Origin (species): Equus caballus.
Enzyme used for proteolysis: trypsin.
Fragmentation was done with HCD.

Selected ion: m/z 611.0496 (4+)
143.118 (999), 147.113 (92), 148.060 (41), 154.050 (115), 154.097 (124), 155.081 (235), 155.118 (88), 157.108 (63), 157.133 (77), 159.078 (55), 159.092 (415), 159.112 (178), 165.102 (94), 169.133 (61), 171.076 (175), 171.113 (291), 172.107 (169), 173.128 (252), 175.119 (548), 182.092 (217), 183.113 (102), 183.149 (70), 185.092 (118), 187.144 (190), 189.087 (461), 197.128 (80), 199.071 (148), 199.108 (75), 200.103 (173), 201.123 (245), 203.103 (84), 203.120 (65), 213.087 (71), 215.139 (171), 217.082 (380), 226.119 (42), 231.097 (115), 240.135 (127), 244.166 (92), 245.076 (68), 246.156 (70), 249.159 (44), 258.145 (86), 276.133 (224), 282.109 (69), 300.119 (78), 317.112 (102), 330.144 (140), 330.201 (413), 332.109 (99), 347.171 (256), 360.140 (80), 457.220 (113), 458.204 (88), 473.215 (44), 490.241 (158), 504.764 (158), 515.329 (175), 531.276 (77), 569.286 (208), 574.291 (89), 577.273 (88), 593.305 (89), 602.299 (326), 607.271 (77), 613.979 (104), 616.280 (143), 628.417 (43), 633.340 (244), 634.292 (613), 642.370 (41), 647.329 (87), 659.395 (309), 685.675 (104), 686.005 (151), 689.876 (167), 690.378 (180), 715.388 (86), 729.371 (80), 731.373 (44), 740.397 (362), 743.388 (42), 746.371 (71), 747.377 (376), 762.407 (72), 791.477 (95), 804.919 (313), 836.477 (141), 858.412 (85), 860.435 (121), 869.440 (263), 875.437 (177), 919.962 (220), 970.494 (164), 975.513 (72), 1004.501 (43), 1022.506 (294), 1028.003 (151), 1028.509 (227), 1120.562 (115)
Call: GLSEDTTEETLKESFDGSIRAR
Confidence: 99%
Elemental formula: C101H165N29O41
Calculated mass: 2440.1718 Da
Mass error: -1.0 ppm
Matched intensity: 38%
Bonds covered: 15 of 21
Protein: Nucleolin (NCL, F6X3K0)
Taxon: Equus caballus
Neutral mass: 2440.169 Da
Assigned peaks:
a2 143.118
y1-H2O 157.108
b2 171.113
y1 175.119
b3-H2O 240.135
y2 246.156
b3 258.145
y6^2 330.201
SED internal 332.109
TEE internal 360.140
y9^2 504.764
y10^2 569.286
y11^2 633.340
y6-NH3 642.370
y17^3 647.329
y6 659.395
y18^3 685.675
y18^3 13C 686.005
y12^2 689.876
y12^2 13C 690.378
y13^2 740.397
y14^2 804.919
y15-H2O^2 860.435
y15^2 869.440
y16^2 919.962
y17^2 970.494
y18^2 1028.003
y18^2 13C 1028.509